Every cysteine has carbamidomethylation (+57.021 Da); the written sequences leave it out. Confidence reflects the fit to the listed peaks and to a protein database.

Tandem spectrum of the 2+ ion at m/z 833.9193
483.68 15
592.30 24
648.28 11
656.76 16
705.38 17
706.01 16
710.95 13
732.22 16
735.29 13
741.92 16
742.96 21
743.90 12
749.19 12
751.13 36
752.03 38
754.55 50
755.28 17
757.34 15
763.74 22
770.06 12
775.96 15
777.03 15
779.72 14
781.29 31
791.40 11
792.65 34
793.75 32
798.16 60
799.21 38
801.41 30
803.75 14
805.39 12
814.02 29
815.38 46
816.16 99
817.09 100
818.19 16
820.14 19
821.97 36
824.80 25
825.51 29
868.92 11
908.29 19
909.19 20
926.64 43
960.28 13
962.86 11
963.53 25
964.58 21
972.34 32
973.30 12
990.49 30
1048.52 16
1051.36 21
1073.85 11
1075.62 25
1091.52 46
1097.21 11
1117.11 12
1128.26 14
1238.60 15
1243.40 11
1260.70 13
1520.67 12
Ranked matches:
#1 LGEEFQEELANFLK (99%)
Modified residues: none
Precursor mass error: -0.6 ppm
Backbone bonds with an ion: 8 of 13
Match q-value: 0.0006
Residues the ladder does not order: L1-G2, A10-N11, F12-L13
Peak annotations:
483.68 15 ?
592.30 24 y5
648.28 11 ?
656.76 16 ?
705.38 17 y6
706.01 16 ?
710.95 13 ?
732.22 16 ?
735.29 13 ?
741.92 16 ?
742.96 21 ?
743.90 12 ?
749.19 12 y12++
751.13 36 ?
752.03 38 ?
754.55 50 ?
755.28 17 ?
757.34 15 ?
763.74 22 ?
770.06 12 ?
775.96 15 ?
777.03 15 ?
779.72 14 ?
781.29 31 ?
791.40 11 ?
792.65 34 ?
793.75 32 ?
798.16 60 ?
799.21 38 ?
801.41 30 ?
803.75 14 ?
805.39 12 ?
814.02 29 ?
815.38 46 b7-H2O
816.16 99 ?
817.09 100 ?
818.19 16 ?
820.14 19 ?
821.97 36 ?
824.80 25 precursor-H2O++
825.51 29 ?
868.92 11 ?
908.29 19 ?
909.19 20 ?
926.64 43 ?
960.28 13 ?
962.86 11 ?
963.53 25 y8
964.58 21 ?
972.34 32 ?
973.30 12 ?
990.49 30 ?
1048.52 16 ?
1051.36 21 ?
1073.85 11 ?
1075.62 25 b9
1091.52 46 y9
1097.21 11 ?
1117.11 12 ?
1128.26 14 ?
1238.60 15 y10
1243.40 11 ?
1260.70 13 b11
1520.67 12 b13

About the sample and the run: Digest: trypsin. Fragmentation was carried out by CID. Low-resolution MS/MS; allow 0.5 m/z on fragment masses.